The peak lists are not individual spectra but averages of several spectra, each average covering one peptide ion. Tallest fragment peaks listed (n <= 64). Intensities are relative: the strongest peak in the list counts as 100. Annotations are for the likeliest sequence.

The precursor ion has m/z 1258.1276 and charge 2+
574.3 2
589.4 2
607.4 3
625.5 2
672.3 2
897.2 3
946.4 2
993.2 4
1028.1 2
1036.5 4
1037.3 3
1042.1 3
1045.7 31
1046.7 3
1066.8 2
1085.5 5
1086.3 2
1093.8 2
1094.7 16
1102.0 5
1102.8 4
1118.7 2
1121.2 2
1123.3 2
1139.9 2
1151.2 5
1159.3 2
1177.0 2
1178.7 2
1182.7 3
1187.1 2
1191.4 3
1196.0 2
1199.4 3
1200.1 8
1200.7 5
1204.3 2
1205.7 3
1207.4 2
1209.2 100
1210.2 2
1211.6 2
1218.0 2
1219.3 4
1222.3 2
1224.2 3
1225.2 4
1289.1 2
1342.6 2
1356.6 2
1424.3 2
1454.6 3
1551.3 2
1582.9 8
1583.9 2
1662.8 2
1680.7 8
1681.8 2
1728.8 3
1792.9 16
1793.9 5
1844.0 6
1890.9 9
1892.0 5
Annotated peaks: precursor-H3PO4(2+) 1209.2, y20-H3PO4(2+) 1045.7, y17-H3PO4 1792.9, y20(2+) 1094.7, y17 1890.9, y15 1680.7, y15-H3PO4 1582.9, b17 1844.0, y21(2+) 1151.2, y17 iso1 1892.0, b16 1728.8, y13 1454.6, b6-H2O 607.4, y15 iso1 1681.8, y13-H3PO4 1356.6, b11 1118.7, y6-H3PO4 574.3, b6 625.5, y6 672.3, y15-H2O 1662.8
Ranked matches: {"TLLPSLPLPEGWSSHLDTLGS[+79.9663]KS": 0.55, "TLLPSLPLPEGWSSHLDT[+79.9663]LGSKS": 0.30, "TLLPSLPLPEGWSSHLDTLGSKS[+79.9663]": 0.10}

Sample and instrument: The biological material was derived from Plasmodium falciparum. Fragment ions were generated by CID. The fragment scans are low resolution (about ±0.5 m/z).